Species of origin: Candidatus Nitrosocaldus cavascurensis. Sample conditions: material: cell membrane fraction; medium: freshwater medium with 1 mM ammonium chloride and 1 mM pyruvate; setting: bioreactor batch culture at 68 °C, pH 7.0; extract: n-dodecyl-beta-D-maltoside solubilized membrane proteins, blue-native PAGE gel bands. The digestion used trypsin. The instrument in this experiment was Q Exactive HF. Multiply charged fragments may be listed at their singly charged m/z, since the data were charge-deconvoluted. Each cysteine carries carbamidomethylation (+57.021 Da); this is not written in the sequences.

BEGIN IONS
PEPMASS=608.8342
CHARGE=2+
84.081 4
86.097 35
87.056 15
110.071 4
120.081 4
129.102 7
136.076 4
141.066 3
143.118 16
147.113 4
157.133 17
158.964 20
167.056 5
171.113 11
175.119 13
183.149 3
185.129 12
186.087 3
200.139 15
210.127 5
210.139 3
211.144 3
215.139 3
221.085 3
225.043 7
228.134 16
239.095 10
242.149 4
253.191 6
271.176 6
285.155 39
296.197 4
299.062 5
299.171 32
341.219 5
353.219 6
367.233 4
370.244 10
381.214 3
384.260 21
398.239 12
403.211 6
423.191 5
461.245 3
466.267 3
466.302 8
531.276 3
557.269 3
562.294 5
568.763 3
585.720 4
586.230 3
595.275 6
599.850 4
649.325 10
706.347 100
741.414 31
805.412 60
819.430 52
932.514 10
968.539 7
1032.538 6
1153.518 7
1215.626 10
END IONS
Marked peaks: {"706.35": "y7+", "819.43": "y8+", "285.16": "b3+", "86.10": "L/I immonium", "143.12": "a2+", "228.13": "internal LN", "200.14": "internal LN-CO", "87.06": "N immonium", "175.12": "y1+", "398.24": "b4+", "171.11": "b2+", "370.24": "a4+", "649.33": "y6+", "932.51": "y9+", "341.22": "internal LNL", "562.29": "y5+", "461.25": "y4+", "381.21": "b4-NH3+", "186.09": "internal QG"}
Candidate peptides:
1. GLNLLGSTQGTR - high
Modified residues: none; Molecular formula: C50H89N17O18; Theoretical neutral mass: 1215.6571 Da; Error: -2.7 ppm; Matched intensity: 50%; Cleavages seen: 8 of 11; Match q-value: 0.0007; Measured neutral mass: 1215.654 Da